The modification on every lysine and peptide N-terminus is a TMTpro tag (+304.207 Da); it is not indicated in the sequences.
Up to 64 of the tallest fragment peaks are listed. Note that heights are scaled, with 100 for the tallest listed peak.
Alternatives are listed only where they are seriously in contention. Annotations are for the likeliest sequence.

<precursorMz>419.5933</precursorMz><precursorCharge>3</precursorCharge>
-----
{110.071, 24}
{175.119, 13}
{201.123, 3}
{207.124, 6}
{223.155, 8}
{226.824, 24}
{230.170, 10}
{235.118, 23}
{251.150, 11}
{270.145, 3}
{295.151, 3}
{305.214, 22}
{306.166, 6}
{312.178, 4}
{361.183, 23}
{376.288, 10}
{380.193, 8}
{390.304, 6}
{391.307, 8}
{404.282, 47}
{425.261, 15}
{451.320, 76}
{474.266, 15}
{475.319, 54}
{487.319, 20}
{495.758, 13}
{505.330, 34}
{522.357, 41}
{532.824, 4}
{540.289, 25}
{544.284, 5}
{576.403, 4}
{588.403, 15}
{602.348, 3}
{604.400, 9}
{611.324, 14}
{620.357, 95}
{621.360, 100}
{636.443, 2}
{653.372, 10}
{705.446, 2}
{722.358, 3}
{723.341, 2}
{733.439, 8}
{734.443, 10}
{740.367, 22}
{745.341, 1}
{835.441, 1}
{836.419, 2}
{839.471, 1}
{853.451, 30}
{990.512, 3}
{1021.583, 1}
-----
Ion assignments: 175.119 y1, 312.178 y2, 425.261 y3, 540.289 y4, 653.372 y5, 839.471 y7, 505.330 b2, 604.400 b3, 295.151 y2-NH3, 487.319 b2-H2O, 532.824 b7-H2O++, 390.304 a1, 576.403 a3, 110.071 immonium H, 305.214 tag ion
Peptide call: ISVIDLHR
Chance of being right: 90%
Alternatives: LSVIDLHR (confidence 5%)
Modifications: only the fixed ones; Calculated mass: 1255.7573 Da; Precursor mass error: +0.6 ppm; Intensity explained: 22%; Observed mass: 1255.758 Da; Order taken from the database: none
Probably co-isolated: VALPHLEHLGER (4+, m/z 419.50): 361.183 y3, 474.266 y4, 475.319 b2, 588.403 b3, 611.324 y5, 740.367 y6, 853.451 y7, 990.512 y8

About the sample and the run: The proteins were cleaved with trypsin. Instrument used: Orbitrap Fusion Lumos.